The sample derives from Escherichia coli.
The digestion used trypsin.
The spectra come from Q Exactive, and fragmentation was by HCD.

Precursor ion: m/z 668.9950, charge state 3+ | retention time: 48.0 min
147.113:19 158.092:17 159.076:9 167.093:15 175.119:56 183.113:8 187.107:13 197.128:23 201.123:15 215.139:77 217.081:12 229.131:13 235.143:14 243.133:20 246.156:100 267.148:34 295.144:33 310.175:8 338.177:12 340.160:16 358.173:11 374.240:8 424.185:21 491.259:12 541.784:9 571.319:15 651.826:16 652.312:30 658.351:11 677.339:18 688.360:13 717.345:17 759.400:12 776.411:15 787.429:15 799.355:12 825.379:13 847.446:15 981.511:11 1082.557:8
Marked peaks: 147.113: y1+ | 374.240: y4+ | 688.360: y7+ | 787.429: y8+ | 981.511: y9+ | 491.259: y9++ | 1082.557: y10+ | 541.784: y10++ | 651.826: y12++ | 717.345: y13++ | 825.379: y15++ | 243.133: b2+ | 215.139: a2+
Possible peptides: {"EILSEMGYTH(+57.02)VENAGGLK": 0.90}
Modifications: carbamidomethylation on H10
Chemical formula: C86H137N23O30S
Monoisotopic mass: 2003.9622 Da
Precursor mass error: +0.5 ppm
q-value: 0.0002
Protein: Thiosulfate sulfurtransferase PspE (pspE, P23857)
Position in protein: 78-95
Taxon: Escherichia coli
Observed mass: 2003.963 Da